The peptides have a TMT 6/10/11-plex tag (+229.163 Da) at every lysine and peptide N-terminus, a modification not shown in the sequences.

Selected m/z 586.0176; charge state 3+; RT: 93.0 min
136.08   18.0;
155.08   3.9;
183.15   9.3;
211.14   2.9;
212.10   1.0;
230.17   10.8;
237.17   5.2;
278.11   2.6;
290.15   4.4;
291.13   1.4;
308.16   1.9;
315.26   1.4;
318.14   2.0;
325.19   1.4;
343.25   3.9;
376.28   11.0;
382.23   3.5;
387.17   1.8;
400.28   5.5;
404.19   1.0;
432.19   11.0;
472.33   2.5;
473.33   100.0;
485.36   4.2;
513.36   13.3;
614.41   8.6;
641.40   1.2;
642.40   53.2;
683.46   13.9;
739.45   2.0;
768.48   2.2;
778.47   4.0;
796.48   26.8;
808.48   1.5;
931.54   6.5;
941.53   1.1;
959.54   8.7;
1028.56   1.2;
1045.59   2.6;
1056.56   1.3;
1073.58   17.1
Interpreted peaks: 136.08 is imm. Y, 155.08 is int(PG), 183.15 is int(PL-CO), 211.14 is int(PL), 212.10 is int(NP), 230.17 is tag ion, 237.17 is y2²⁺, 278.11 is int(YN), 315.26 is a1, 318.14 is int(PGY), 325.19 is int(NPL), 343.25 is b1, 376.28 is y1, 400.28 is b2, 432.19 is int(PGYN), 473.33 is y2, 485.36 is a3, 513.36 is b3, 614.41 is a4, 642.40 is b4, 683.46 is y4, 739.45 is b5, 768.48 is a6, 778.47 is b6-H2O, 796.48 is b6, 931.54 is a7, 941.53 is b7-H2O, 959.54 is b7, 1045.59 is a8, 1056.56 is b8-NH3, 1073.58 is b8
Shortlist:
* LGLEPGYNPLPK, 0.99
PTMs: only the fixed ones
Elemental formula: C77[13C]8H136N16[15N]2O21
Theoretical neutral mass: 1755.0337 Da
Precursor mass error: -1.5 ppm
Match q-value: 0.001
Protein match: LD44914p (Dmel\CG1635, Q95TK5)
Residues whose order the peaks leave open: P9-L10

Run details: Sample organism: Drosophila melanogaster. Sample details: run type: fraction series; strain: w1118; material: thorax (skeletal muscle), male; mixed conditions: age 1 week and 8 weeks; fraction: 3. For digestion, trypsin was used. Measured on Orbitrap Fusion (HCD).